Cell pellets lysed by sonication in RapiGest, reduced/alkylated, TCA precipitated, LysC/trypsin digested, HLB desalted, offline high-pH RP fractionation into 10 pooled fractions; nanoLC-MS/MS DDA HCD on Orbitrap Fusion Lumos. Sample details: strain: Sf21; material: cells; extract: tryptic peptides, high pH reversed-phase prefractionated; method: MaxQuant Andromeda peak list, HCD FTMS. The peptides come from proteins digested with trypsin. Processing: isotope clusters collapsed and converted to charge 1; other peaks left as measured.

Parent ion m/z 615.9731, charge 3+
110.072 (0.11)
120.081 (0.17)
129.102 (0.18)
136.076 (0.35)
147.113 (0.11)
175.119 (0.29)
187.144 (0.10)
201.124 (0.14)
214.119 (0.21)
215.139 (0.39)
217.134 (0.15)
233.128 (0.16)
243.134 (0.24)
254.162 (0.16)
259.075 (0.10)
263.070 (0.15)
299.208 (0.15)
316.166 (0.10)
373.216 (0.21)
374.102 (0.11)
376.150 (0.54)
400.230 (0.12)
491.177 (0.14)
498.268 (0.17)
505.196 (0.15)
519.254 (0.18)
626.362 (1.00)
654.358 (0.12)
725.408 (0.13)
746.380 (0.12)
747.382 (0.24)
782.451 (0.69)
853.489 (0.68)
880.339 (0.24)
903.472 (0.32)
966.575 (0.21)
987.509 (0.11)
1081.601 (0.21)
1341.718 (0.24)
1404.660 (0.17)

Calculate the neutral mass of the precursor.
The m/z less the proton mass (1.00728), all multiplied by 3, is 1844.897 Da.

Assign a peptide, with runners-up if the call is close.
1) IEM(ox)DPYDIAGVPRPEK: almost certain

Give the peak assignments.
129.102 → y(1)-H2O
136.076 → Imm-Y
147.113 → y(1)
215.139 → a(2)
243.134 → b(2)
254.162 → internal-PR
263.070 → internal-M(ox)D
376.150 → internal-DPY
491.177 → internal-DPYD
505.196 → b(4)
626.362 → y(5)
782.451 → y(7)
853.489 → y(8)
880.339 → b(7)
966.575 → y(9)
1081.601 → y(10)
1341.718 → y(12)

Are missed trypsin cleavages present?
Zero.